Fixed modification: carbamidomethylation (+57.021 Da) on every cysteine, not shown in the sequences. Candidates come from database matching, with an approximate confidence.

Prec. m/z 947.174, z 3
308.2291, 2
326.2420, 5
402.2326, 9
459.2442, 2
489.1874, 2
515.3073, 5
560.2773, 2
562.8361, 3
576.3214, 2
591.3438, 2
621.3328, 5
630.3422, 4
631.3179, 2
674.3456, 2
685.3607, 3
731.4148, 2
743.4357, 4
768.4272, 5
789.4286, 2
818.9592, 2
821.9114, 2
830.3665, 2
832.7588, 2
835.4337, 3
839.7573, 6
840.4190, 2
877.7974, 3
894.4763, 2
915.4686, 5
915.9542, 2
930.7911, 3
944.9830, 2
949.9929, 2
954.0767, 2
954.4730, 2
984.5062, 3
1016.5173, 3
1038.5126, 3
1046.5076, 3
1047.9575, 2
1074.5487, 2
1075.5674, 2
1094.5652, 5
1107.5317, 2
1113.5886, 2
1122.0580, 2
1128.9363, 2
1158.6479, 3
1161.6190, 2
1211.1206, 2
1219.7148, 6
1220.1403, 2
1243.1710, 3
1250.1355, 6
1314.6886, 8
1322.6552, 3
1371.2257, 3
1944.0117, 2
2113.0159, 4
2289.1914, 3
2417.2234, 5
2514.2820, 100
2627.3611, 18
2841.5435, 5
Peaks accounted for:
- y4, 402.2326
- y6 +DI, 630.3422
- y7 +L, 743.4357
- y11, 1158.6479
- y15 2+, 835.4337
- y16 2+ +C, 915.4686
- y21, 2417.2234
- y22 +P, 2514.2820
- y23 +L, 2627.3611
- b3 +VLL, 326.2420
- b3-H2O, 308.2291
- b21-NH3 2+, 1211.1206
- internal PETLML, 685.3607
Interpretation: VLLPETLMLCHVQFSNTLLDIPASK
Conf.: strong, 90%
Calculated monoisotopic mass: 2838.5024 Da
Intensity explained: 52%
Protein match: Nuclear pore membrane glycoprotein 210-like (Nup210l, Q9D2F7)
Taxon: Mus musculus
Observed mass: 2838.500 Da

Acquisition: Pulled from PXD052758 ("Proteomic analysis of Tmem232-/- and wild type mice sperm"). The sample under study is from Mus musculus. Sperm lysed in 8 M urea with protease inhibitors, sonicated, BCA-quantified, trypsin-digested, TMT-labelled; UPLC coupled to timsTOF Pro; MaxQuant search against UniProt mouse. Proteins were subjected to digestion with trypsin. For these measurements the instrument was timsTOF Pro. Where isotope peaks gave a fragment's charge, it was converted to its singly charged m/z.